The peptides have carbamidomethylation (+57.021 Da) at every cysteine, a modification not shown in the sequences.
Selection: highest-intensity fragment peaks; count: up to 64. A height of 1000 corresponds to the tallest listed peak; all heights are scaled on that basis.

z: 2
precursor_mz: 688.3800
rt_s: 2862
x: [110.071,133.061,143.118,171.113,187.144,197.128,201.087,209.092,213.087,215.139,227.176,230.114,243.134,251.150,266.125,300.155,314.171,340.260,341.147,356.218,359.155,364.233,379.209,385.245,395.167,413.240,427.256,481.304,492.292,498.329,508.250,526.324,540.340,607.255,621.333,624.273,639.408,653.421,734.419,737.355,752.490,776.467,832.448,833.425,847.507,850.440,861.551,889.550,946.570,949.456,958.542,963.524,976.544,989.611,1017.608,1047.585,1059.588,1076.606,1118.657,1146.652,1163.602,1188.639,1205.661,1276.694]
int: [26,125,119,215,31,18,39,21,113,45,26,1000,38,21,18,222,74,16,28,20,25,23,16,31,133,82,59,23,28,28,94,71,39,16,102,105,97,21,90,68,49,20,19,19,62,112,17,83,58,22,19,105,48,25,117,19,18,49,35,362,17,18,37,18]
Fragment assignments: 110.071 (imm. H) | 133.061 (y1+) | 143.118 (a2+) | 171.113 (b2+) | 201.087 (AE internal) | 213.087 (y2-NH3+) | 215.139 (EL-CO internal) | 227.176 (LL internal) | 230.114 (y2+) | 243.134 (EL internal) | 251.150 (LH internal) | 266.125 (HGA internal) | 300.155 (b3+) | 314.171 (AEL internal) | 340.260 (LLL internal) | 341.147 (y3-H2O+) | 356.218 (ELL internal) | 359.155 (y3+) | 364.233 (LLH internal) | 379.209 (LHGA internal) | 385.245 (a4+) | 395.167 (HGAE internal) | 413.240 (b4+) | 427.256 (AELL internal) | 498.329 (a5+) | 526.324 (b5+) | 624.273 (y6+) | 639.408 (b6+) | 737.355 (y7+) | 752.490 (b7+) | 850.440 (y8+) | 861.551 (a8+) | 889.550 (b8+) | 946.570 (b9+) | 963.524 (y9+) | 989.611 (a10+) | 1017.608 (b10+) | 1059.588 (y10-NH3+) | 1076.606 (y10+) | 1118.657 (a11+) | 1146.652 (b11+) | 1205.661 (y11+) | 1276.694 (y12+)
Candidate sequences:
  VAELLLLHGAEPN, probability 99%
Modifications: none
Formula: C62H102N16O19
Calculated monoisotopic mass: 1374.7507 Da
Backbone bonds with an ion: 12 of 12
Residues whose order the peaks leave open: none

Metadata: Organism(s): Homo sapiens. The peptide ions were fragmented by HCD.